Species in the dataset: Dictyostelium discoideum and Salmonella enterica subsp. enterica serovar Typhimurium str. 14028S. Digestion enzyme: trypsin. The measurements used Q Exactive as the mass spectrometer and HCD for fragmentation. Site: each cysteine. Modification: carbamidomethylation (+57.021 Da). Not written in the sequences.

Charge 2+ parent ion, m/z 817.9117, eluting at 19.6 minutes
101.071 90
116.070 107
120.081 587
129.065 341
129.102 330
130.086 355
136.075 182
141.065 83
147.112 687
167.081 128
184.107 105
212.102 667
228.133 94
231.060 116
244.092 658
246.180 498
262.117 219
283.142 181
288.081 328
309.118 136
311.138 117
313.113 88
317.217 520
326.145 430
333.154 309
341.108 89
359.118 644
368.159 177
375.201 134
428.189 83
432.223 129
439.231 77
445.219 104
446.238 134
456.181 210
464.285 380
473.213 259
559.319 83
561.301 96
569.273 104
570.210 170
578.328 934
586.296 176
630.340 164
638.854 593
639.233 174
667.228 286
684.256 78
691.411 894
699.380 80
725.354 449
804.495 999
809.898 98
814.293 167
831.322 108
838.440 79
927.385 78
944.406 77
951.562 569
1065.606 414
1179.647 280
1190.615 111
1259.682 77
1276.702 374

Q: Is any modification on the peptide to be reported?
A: The answer is no.

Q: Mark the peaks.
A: y1 (147.112) | y2 (246.180) | y3 (317.217) | y4 (464.285) | y5 (578.328) | y6 (691.411) | y7 (804.495) | y8 (951.562) | y9 (1065.606) | y10 (1179.647) | y11 (1276.702) | y11²⁺ (638.854) | b2 (129.065) | b3 (244.092) | b4 (359.118) | b6 (570.210) | b7 (684.256) | b8 (831.322) | b9 (944.406) | y1-H2O (129.102) | y1-NH3 (130.086) | y5-NH3 (561.301) | y11-NH3 (1259.682) | y11-NH3²⁺ (630.340) | b4-H2O (341.108) | b7-NH3 (667.228) | b8-NH3 (814.293) | b9-NH3 (927.385) | a2 (101.071) | int PN-CO (184.107) | int PN (212.102) | int IN (228.133) | int DD (231.060) | int NF (262.117) | int GDD (288.081) | int PNN (326.145) | int NFA (333.154) | int NFL (375.201) | int NFAV (432.223) | int INFA (446.238) | int PNNF (473.213) | int PNNFL (586.296) | int PNNFLI (699.380) | imm(F) (120.081)

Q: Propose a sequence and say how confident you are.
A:
#1 AGDDPNNFLINFAVK (prob. 99%)

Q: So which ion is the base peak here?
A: That's y7 at m/z 804.495, in other words the last 7 residues (LINFAVK), charge 1+.